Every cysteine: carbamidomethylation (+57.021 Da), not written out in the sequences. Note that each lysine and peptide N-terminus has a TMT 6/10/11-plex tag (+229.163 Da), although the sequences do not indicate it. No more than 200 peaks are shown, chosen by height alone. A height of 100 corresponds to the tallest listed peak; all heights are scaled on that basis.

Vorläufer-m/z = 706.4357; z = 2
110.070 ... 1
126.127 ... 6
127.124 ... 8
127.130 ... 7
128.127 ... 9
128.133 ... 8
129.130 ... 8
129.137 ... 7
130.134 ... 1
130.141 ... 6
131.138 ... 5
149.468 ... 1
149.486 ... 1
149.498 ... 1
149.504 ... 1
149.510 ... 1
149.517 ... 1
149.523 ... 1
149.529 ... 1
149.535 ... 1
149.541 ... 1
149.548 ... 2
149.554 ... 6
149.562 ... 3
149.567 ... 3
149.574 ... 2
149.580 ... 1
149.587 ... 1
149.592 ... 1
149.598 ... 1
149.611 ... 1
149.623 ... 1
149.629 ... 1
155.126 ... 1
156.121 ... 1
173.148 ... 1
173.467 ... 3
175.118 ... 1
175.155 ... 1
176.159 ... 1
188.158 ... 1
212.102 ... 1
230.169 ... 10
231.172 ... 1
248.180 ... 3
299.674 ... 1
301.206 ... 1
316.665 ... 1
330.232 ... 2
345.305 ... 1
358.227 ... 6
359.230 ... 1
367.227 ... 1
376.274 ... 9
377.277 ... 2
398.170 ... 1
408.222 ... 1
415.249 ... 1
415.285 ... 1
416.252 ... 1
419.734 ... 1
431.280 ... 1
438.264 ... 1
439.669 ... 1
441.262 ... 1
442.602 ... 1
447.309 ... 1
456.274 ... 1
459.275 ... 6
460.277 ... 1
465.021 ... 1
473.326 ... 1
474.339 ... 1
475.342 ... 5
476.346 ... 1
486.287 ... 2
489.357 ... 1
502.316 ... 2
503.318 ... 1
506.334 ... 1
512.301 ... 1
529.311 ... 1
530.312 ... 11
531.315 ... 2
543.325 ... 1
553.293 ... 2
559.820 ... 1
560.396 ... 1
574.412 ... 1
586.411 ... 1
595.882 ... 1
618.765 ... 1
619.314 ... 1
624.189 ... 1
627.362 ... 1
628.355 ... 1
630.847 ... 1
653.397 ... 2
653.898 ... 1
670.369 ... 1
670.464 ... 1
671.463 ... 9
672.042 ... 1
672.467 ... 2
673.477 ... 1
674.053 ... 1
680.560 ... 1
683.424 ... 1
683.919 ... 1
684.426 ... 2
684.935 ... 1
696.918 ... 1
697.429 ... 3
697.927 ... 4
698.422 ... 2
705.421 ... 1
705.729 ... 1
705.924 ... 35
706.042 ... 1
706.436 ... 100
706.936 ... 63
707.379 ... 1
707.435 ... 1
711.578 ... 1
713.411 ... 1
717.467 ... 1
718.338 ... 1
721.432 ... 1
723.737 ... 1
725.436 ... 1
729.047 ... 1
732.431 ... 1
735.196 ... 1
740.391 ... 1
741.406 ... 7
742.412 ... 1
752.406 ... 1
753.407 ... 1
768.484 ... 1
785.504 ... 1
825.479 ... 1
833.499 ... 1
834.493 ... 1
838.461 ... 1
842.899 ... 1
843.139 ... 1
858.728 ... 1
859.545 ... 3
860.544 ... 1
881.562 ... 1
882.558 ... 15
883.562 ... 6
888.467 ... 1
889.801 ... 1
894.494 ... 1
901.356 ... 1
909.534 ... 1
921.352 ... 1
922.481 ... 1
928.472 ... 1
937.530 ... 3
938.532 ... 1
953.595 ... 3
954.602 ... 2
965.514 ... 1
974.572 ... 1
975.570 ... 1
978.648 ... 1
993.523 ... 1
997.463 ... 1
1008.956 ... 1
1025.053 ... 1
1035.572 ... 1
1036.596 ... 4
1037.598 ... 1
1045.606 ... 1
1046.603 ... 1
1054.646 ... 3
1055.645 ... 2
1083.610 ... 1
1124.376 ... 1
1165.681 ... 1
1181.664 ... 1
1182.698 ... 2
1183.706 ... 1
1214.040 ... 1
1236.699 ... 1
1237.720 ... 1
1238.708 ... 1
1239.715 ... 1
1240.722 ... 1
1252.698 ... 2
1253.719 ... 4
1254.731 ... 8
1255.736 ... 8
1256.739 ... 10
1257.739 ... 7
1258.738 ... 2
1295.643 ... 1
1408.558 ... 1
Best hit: QTAPNPVVK
P(correct): 0.99
Other possibilities: none in contention
PTMs: only the fixed ones; Formula: C58[13C]8H112N14[15N]2O17; Share of listed intensity explained: 67%; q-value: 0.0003; Protein's organism: Chaetomium thermophilum; Neutral mass: 1410.857 Da
Assignments:
p^2: 706.44
p^2 M+1: 706.94
y6: 882.56
b3: 530.31
intact tag: 230.17
y4: 671.46
y1: 376.27
reporter ion: 128.13
reporter ion: 128.13
reporter ion: 129.13
reporter ion: 127.12
reporter ion: 127.13
reporter ion: 129.14
b5: 741.41
b1: 358.23
b2: 459.28
reporter ion: 126.13
y6 M+1: 883.56
reporter ion: 130.14
reporter ion: 131.14
y2: 475.34
p-NH3^2: 697.93
b8: 1036.60
y8: 1054.65
b7: 937.53
y7: 953.60
p-H2O^2: 697.43
b3 M+1: 531.32
a3: 502.32
a1: 330.23
y4 M+1: 672.47
y8 M+1: 1055.65
p-NH3^2 M+1: 698.42
y1 M+1: 377.28
y7 M+1: 954.60
y5: 785.50
p^2 M+2: 707.44
b5 M+1: 742.41
int(PN): 212.10
b8 M+1: 1037.60
b3-H2O: 512.30
a2: 431.28
a5: 713.41
b2 M+1: 460.28
b4: 627.36
intact tag M+1: 231.17
b7 M+1: 938.53
int(PNPV): 408.22
y2 M+1: 476.35
a7: 909.53
b1 M+1: 359.23
y3: 574.41
reporter ion: 130.13
b6: 838.46
y5-NH3: 768.48
b2-H2O: 441.26
a3 M+1: 503.32

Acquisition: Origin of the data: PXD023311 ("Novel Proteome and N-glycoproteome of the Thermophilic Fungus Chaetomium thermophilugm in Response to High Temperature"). Species: Thermochaetoides thermophila. Conditions of this sample: strain: CGMCC 3.17990; material: mycelium; medium: CCM medium; time: 3 days growth; temperature: 30, 50 and 55 °C mixed in one TMT set; fraction: 12. Digestion was done with trypsin. Setup: Q Exactive Plus, HCD.